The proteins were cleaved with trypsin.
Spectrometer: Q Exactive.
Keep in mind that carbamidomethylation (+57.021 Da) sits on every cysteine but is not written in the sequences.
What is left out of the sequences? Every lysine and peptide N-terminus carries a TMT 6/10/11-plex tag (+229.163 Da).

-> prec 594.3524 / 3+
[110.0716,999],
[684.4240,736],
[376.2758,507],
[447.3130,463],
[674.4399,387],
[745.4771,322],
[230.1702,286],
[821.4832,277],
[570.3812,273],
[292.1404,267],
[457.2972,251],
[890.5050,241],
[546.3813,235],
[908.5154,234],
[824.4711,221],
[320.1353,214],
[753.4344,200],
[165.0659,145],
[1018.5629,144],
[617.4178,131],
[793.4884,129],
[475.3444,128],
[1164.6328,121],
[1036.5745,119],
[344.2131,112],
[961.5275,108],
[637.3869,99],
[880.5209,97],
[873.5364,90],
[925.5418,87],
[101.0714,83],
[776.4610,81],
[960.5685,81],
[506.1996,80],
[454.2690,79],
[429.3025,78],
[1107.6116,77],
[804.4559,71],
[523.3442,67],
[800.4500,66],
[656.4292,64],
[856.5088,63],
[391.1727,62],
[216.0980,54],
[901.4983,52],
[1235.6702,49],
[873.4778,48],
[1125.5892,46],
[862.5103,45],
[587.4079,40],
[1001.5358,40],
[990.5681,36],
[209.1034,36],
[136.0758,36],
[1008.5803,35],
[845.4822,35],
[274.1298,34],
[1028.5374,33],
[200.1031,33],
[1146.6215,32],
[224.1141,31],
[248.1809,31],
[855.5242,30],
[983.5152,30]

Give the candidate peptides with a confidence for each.
NIINHSQAGAVAK, probability 99%

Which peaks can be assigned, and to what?
Q immonium at 101.0714; H immonium at 110.0716; int(QA) at 200.1031; int(SQ) at 216.0980; whole tag at 230.1702; b1+ at 344.2131; y1+ at 376.2758; a2+ at 429.3025; y2+ at 447.3130; b2+ at 457.2972; y3+ at 546.3813; b3+ at 570.3812; y4+ at 617.4178; a4+ at 656.4292; y5+ at 674.4399; b4+ at 684.4240; y6+ at 745.4771; a5+ at 793.4884; b5-NH3+ at 804.4559; b5+ at 821.4832; y7-NH3+ at 856.5088; y7+ at 873.5364; a6+ at 880.5209; b6-H2O+ at 890.5050; b6+ at 908.5154; y8+ at 960.5685; a7+ at 1008.5803; b7-H2O+ at 1018.5629; b7+ at 1036.5745; b8+ at 1107.6116; b9-H2O+ at 1146.6215; b9+ at 1164.6328; b10+ at 1235.6702

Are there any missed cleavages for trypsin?
No.

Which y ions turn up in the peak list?
y1, y2, y3, y4, y5, y6, y7 and y8.

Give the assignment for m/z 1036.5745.
That peak, m/z 1036.5745, is b7+: the first 7 residues (NIINHSQ), charge 1+.

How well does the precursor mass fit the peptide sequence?
m/z calculated: 594.3526. Resulting error: -0.4 ppm.